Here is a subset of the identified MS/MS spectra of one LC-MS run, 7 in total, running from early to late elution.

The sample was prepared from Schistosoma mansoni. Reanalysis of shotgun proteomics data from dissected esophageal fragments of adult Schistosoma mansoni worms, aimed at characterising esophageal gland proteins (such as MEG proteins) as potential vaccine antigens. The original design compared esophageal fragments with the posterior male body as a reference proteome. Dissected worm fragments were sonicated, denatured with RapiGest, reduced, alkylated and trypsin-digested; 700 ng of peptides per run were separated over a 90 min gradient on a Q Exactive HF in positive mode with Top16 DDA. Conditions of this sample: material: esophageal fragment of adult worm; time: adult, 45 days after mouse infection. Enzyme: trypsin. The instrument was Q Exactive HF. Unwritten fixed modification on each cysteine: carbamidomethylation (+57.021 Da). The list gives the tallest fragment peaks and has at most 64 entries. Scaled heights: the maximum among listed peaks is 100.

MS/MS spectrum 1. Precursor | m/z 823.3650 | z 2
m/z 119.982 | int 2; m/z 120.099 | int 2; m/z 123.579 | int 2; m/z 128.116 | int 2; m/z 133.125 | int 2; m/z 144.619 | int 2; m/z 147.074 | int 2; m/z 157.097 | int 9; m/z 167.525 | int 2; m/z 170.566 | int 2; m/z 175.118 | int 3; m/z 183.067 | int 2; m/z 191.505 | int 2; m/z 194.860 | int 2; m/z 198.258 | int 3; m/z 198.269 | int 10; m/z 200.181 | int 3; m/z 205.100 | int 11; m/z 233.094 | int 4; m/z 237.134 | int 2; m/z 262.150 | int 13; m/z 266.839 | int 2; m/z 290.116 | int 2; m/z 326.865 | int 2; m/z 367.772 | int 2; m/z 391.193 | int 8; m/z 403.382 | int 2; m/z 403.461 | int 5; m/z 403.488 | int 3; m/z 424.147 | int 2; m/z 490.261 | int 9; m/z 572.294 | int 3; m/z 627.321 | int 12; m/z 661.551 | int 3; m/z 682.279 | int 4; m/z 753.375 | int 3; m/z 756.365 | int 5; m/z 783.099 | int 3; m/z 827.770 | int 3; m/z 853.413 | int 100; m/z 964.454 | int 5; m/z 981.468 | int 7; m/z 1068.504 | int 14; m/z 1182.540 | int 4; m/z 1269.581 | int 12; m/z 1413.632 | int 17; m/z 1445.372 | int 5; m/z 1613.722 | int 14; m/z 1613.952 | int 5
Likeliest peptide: TMGSSNSQPEHVESR
Posterior probability: 0.99
Could also be: none in contention
Mods: none
Formula: C64H104N22O27S
Monoisotopic mass: 1644.7162 Da
Share of listed intensity explained: 67%
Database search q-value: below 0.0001
Explained peaks: y1 (175.118) | a2 (205.100) | b2 (233.094) | internal HV (237.134) | y2 (262.150) | b3 (290.116) | y3 (391.193) | y4 (490.261) | y5 (627.321) | y6 (756.365) | y7 (853.413) | y8-NH3 (964.454) | y8 (981.468) | y9 (1068.504) | y10 (1182.540) | y11 (1269.581) | y13 (1413.632)

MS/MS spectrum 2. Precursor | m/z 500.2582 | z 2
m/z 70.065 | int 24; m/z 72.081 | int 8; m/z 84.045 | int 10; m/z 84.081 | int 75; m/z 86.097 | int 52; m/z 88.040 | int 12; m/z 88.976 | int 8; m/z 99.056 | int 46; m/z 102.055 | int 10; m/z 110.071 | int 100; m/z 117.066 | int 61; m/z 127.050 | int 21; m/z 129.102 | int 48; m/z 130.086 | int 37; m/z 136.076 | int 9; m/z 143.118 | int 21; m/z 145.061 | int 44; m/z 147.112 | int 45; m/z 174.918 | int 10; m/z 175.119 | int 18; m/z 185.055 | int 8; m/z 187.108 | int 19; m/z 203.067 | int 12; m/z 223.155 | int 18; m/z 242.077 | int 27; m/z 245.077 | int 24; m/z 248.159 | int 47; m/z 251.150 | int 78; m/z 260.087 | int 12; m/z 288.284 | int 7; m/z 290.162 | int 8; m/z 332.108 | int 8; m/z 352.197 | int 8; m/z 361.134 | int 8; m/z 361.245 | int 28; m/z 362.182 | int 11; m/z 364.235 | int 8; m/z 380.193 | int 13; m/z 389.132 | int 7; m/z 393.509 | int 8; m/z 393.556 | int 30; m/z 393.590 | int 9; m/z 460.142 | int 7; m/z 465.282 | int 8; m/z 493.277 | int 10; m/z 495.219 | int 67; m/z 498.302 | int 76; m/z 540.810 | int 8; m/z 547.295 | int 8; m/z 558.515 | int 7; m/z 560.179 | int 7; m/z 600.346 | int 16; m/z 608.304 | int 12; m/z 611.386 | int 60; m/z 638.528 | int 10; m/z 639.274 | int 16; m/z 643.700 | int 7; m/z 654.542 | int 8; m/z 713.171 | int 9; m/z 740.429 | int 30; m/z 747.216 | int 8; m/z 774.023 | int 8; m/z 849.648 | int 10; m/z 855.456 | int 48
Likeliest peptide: GSDEIHITK
Posterior probability: 0.99
Could also be: none in contention
Mods: none
Formula: C42H70N12O16
Monoisotopic mass: 998.5033 Da
Share of listed intensity explained: 77%
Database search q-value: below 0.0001
Explained peaks: immonium E-H2O (84.045) | immonium K-NH3 (84.081) | immonium L/I (86.097) | immonium D (88.040) | immonium E (102.055) | immonium H (110.071) | a2 (117.066) | b2-H2O (127.050) | y1-H2O (129.102) | y1-NH3 (130.086) | b2 (145.061) | y1 (147.112) | internal SD-H2O (185.055) | internal SD (203.067) | internal IH-CO (223.155) | b3-H2O (242.077) | internal DE (245.077) | y2 (248.159) | internal IH (251.150) | b3 (260.087) | internal SDE (332.108) | internal HIT (352.197) | a4 (361.134) | y3 (361.245) | internal EIH-H2O (362.182) | internal IHI (364.235) | internal EIH (380.193) | b4 (389.132) | internal IHIT (465.282) | internal EIHI (493.277) | internal DEIH (495.219) | y4 (498.302) | y5 (611.386) | b6 (639.274) | y6 (740.429) | y7 (855.456)

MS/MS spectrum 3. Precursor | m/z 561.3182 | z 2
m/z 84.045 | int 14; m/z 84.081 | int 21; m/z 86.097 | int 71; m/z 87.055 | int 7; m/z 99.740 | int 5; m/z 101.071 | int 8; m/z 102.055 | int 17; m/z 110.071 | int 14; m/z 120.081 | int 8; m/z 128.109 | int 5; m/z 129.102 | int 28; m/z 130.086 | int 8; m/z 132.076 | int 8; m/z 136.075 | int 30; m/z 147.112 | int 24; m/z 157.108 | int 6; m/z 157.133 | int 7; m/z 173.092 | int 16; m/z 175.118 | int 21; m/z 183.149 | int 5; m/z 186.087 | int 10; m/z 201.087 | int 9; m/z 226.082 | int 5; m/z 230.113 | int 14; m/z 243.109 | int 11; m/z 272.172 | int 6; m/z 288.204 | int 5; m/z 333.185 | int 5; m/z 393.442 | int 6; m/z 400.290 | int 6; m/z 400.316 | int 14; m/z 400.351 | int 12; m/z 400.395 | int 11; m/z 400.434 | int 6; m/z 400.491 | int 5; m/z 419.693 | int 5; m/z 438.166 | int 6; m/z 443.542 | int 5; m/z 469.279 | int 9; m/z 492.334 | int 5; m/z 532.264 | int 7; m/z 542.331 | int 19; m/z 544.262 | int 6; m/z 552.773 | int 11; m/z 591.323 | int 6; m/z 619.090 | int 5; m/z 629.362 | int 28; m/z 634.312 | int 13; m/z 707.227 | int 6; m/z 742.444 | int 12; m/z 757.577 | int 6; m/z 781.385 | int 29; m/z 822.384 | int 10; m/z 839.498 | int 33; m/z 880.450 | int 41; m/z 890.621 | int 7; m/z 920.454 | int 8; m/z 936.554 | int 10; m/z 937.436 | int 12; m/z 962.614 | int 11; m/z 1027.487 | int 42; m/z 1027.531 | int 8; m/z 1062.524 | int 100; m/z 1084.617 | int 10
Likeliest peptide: ANPPLSPANIK
Posterior probability: 0.99
Could also be: none in contention
Mods: none
Formula: C50H84N14O15
Monoisotopic mass: 1120.6241 Da
Share of listed intensity explained: 29%
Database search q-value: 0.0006
Explained peaks: immonium K-NH3 (84.081) | immonium L/I (86.097) | immonium N (87.055) | y1-H2O (129.102) | y1-NH3 (130.086) | y1 (147.112) | b2 (186.087) | y5 (542.331) | y6 (629.362) | y7 (742.444) | y8 (839.498) | y9 (936.554)
Probable co-eluting peptide: NQVFSVDASR, 2+, precursor 561.78. Ions: y1 (175.118) | b2 (243.109) | y3 (333.185) | y6 (634.312) | y7 (781.385) | y8 (880.450)

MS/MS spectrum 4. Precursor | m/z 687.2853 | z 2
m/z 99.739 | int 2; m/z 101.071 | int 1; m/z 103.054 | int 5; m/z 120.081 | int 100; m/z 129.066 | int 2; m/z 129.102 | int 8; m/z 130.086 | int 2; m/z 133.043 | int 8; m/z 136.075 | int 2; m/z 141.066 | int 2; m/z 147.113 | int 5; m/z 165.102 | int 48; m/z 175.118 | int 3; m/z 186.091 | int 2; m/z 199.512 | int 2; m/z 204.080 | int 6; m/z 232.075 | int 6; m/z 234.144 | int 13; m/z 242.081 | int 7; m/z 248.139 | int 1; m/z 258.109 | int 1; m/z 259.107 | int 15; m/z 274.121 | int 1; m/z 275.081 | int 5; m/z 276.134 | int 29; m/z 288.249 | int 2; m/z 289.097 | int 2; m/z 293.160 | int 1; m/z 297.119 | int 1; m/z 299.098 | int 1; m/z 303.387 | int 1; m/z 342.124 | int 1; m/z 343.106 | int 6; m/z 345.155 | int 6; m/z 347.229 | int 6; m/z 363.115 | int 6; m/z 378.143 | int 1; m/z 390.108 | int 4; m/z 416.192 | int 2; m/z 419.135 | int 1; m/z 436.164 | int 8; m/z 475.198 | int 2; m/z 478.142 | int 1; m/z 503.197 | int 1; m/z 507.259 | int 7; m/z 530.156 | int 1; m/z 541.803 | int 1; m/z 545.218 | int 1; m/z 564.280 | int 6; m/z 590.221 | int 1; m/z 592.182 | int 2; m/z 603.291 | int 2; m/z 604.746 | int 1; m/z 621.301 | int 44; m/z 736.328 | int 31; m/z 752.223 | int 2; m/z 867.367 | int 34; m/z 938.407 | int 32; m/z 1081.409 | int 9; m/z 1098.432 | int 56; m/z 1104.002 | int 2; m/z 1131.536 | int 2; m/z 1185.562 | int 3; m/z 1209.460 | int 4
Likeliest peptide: FQCAMDGGCLSK
Posterior probability: 0.99
Could also be: none in contention
Mods: only the fixed ones
Formula: C55H88N16O19S3
Monoisotopic mass: 1372.5574 Da
Share of listed intensity explained: 79%
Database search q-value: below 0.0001
Explained peaks: immonium Q (101.071) | immonium F (120.081) | y1-H2O (129.102) | y1-NH3 (130.086) | immonium C(cam) (133.043) | y1 (147.113) | internal CA-CO (204.080) | internal CA (232.075) | y2 (234.144) | a2 (248.139) | b2-NH3 (259.107) | internal CL (274.121) | internal GGC (275.081) | b2 (276.134) | internal QC (289.097) | y3 (347.229) | internal CAM (363.115) | internal DGGC (390.108) | b3-NH3 (419.135) | b3 (436.164) | internal CAMD (478.142) | y4 (507.259) | y5 (564.280) | y6-H2O (603.291) | y11-H2O++ (604.746) | y6 (621.301) | y7 (736.328) | y8 (867.367) | y9 (938.407) | y10-NH3 (1081.409) | y10 (1098.432)

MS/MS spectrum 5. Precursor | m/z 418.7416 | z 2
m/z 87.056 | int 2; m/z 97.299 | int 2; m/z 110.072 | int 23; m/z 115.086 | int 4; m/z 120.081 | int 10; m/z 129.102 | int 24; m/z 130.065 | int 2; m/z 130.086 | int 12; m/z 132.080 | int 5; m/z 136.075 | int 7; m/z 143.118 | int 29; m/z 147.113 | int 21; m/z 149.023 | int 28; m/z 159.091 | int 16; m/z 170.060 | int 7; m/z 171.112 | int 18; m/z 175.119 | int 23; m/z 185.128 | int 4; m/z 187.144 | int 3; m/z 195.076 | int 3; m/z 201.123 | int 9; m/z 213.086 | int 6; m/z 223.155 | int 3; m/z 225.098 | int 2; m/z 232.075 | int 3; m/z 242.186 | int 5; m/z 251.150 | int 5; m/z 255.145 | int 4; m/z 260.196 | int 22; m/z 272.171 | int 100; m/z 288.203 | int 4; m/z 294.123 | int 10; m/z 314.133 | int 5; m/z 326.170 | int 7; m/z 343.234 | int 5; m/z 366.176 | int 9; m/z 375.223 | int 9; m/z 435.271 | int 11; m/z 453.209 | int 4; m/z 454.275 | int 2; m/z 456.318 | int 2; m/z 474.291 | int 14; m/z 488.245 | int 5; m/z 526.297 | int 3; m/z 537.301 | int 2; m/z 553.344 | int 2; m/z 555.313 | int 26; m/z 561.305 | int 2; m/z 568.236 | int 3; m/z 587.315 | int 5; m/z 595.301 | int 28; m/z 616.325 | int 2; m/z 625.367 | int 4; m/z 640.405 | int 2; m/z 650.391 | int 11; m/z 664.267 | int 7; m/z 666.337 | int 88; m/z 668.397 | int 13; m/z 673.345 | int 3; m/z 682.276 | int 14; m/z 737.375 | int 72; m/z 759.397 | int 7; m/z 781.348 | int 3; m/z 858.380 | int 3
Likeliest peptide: WPVHLGK
Posterior probability: 0.90
Could also be: none in contention
Mods: none
Formula: C41H61N11O8
Monoisotopic mass: 835.4705 Da
Share of listed intensity explained: 14%
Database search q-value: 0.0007
Explained peaks: immonium H (110.072) | y1-H2O (129.102) | y1-NH3 (130.086) | y1 (147.113) | immonium W (159.091) | y4 (454.275) | y5 (553.344) | y6 (650.391)
Probable co-eluting peptide: KLTPDIVTDPR, 3+, precursor 418.91. Ions: y1 (175.119) | b2 (242.186) | y2 (272.171) | b3 (343.234) | y4 (488.245) | b5 (555.313) | y5 (587.315) | b6 (668.397)

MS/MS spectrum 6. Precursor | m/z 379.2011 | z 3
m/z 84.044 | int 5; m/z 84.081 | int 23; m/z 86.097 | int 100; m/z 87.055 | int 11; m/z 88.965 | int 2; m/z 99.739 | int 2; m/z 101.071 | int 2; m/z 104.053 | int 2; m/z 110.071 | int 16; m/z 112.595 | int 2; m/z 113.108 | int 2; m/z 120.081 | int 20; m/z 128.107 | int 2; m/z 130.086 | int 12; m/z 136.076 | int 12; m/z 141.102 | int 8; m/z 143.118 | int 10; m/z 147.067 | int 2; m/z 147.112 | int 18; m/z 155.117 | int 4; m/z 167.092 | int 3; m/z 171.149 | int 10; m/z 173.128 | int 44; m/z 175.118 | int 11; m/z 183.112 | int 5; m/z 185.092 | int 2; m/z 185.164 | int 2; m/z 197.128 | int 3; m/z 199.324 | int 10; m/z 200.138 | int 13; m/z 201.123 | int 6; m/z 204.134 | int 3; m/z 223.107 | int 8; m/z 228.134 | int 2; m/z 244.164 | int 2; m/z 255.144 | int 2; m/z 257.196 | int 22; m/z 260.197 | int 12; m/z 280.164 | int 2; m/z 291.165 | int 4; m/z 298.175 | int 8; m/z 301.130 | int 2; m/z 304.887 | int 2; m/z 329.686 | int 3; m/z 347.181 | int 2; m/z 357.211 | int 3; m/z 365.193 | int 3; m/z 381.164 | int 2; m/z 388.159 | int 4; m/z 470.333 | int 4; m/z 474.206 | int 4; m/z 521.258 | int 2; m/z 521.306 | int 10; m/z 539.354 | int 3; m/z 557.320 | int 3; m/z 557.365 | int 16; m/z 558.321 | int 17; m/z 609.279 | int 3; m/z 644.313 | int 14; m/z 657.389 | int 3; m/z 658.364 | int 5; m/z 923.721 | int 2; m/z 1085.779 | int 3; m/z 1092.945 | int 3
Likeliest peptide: NISYHFNLK
Posterior probability: 0.98
Could also be: none in contention
Mods: none
Formula: C53H78N14O14
Monoisotopic mass: 1134.5822 Da
Share of listed intensity explained: 59%
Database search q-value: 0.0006
Explained peaks: immonium K-NH3 (84.081) | immonium L/I (86.097) | a1 (87.055) | immonium H (110.071) | immonium F (120.081) | y1-NH3 (130.086) | immonium Y (136.076) | y1 (147.112) | internal IS-CO (173.128) | internal IS-H2O (183.112) | a2 (200.138) | internal IS (201.123) | b2 (228.134) | y2 (260.197) | internal YH (301.130) | y5++ (329.686) | y3-NH3 (357.211) | internal SYH (388.159) | y4 (521.306) | y5 (658.364)

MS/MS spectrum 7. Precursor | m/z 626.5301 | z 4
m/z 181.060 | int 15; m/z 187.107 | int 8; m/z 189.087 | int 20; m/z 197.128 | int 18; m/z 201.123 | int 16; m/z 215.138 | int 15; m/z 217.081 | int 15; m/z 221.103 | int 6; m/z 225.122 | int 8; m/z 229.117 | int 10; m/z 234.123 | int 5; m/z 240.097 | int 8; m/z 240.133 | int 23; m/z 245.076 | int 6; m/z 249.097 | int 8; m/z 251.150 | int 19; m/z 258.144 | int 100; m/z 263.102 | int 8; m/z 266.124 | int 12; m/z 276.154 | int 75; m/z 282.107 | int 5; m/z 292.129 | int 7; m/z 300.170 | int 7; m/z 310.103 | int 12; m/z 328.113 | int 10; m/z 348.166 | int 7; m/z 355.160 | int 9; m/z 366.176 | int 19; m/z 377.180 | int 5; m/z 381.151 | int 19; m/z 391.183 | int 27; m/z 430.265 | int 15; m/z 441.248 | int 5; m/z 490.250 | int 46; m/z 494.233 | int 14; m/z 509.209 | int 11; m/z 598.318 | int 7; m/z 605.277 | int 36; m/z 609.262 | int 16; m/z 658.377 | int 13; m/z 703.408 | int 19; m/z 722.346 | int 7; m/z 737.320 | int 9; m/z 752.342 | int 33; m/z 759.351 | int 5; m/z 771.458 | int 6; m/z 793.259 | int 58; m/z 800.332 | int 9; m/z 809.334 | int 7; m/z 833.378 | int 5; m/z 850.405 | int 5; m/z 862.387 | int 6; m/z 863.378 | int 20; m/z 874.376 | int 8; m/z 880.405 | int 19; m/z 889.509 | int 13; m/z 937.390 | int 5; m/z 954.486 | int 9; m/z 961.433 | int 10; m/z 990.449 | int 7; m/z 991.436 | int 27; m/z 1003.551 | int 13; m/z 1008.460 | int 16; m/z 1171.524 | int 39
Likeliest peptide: ESEIDLHQDQHYQQFDVDEK
Posterior probability: 0.90
Could also be: none in contention
Mods: none
Formula: C107H155N29O41
Monoisotopic mass: 2502.0935 Da
Share of listed intensity explained: 61%
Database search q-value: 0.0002
Explained peaks: a2 (189.087) | internal ID-CO (201.123) | b2 (217.081) | internal ID (229.117) | internal DE (245.076) | internal LH (251.150) | y2-H2O (258.144) | internal FD (263.102) | internal HQ (266.124) | y2 (276.154) | internal YQ (292.129) | b3-H2O (328.113) | internal DLH (366.176) | internal HQD (381.151) | y3 (391.183) | y4 (490.250) | internal DLHQ (494.233) | internal HQDQ (509.209) | y5 (605.277) | y6 (752.342) | y7-H2O (862.387) | y7-NH3 (863.378) | y7 (880.405) | y8-H2O (990.449) | y8-NH3 (991.436) | y8 (1008.460) | y9 (1171.524)